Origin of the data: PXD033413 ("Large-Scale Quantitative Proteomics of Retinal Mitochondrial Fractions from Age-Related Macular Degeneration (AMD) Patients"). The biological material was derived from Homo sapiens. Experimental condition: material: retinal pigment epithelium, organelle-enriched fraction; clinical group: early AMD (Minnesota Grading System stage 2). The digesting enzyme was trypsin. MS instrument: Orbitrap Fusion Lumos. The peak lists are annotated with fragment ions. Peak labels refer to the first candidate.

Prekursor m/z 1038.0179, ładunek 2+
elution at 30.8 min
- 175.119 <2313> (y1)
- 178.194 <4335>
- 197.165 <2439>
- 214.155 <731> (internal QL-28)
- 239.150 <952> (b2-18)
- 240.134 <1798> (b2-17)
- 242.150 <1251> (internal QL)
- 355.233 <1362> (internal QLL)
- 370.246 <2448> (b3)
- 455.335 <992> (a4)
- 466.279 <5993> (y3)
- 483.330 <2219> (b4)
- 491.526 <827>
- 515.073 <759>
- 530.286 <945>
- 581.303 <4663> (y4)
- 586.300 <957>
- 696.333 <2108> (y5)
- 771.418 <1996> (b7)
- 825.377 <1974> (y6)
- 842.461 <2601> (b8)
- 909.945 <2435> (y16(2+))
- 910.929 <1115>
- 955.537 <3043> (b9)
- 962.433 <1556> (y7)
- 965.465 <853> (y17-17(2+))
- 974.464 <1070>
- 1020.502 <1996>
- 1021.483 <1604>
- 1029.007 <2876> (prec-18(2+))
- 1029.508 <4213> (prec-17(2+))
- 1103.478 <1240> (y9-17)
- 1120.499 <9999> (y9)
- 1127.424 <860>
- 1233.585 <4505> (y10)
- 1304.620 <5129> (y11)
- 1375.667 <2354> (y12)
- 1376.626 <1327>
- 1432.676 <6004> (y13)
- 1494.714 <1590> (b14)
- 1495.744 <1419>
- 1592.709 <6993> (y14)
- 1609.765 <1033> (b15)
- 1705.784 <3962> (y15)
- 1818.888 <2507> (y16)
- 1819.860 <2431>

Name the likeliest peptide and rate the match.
{"KQLLC[Carbamidomethyl]GAAIGTHEDDKYR": "near certain"}